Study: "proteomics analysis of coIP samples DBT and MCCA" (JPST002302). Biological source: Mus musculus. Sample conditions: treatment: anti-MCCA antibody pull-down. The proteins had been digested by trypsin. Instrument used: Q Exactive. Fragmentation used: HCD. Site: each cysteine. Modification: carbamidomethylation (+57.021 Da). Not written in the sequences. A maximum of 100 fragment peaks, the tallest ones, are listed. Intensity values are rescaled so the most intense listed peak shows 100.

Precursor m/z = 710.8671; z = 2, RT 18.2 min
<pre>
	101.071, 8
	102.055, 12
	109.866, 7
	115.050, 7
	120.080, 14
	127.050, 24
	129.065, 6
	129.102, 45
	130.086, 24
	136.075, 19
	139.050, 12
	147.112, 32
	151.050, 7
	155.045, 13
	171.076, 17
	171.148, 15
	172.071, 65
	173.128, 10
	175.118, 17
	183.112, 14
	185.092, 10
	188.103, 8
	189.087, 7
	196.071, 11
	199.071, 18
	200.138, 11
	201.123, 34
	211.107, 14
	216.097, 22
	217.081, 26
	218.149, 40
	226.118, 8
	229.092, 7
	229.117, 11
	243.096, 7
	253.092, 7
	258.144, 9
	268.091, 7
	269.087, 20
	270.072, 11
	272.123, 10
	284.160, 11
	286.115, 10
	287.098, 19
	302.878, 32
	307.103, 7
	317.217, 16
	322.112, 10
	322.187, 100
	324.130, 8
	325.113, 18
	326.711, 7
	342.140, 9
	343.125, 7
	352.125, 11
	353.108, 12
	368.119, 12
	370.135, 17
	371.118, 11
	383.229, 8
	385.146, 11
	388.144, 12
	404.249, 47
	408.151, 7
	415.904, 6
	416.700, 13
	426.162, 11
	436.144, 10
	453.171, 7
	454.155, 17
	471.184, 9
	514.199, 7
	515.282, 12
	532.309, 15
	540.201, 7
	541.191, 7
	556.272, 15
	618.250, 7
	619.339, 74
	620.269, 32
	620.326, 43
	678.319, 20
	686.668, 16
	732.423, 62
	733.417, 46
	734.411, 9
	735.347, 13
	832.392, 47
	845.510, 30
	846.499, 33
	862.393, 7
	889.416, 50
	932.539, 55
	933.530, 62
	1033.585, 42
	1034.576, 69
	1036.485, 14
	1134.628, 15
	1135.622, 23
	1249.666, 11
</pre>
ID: GNN(deam)TTSLLSQSVAK
Estimated probability: 95%
Theoretical neutral mass: 1419.7205 Da; Bond coverage: 12 of 13; Protein's organism: Mus musculus; Measured neutral mass: 1419.720 Da
Fragment ions:
| m/z | ion |
|---|---|
| 147.112 | y1 |
| 218.149 | y2 |
| 317.217 | y3 |
| 404.249 | y4 |
| 532.309 | y5 |
| 619.339 | y6 |
| 732.423 | y7 |
| 845.510 | y8 |
| 932.539 | y9 |
| 1033.585 | y10 |
| 1134.628 | y11 |
| 1249.666 | y12 |
| 172.071 | b2 |
| 287.098 | b3 |
| 388.144 | b4 |
| 889.416 | b9 |
| 129.102 | y1-H2O |
| 130.086 | y1-NH3 |
| 200.138 | y2-H2O |
| 201.123 | y2-NH3 |
| 515.282 | y5-NH3 |
| 155.045 | b2-NH3 |
| 269.087 | b3-H2O |
| 270.072 | b3-NH3 |
| 370.135 | b4-H2O |
| 371.118 | b4-NH3 |
| 471.184 | b5-H2O |
| 258.144 | internal SVA |
| 101.071 | immonium Q |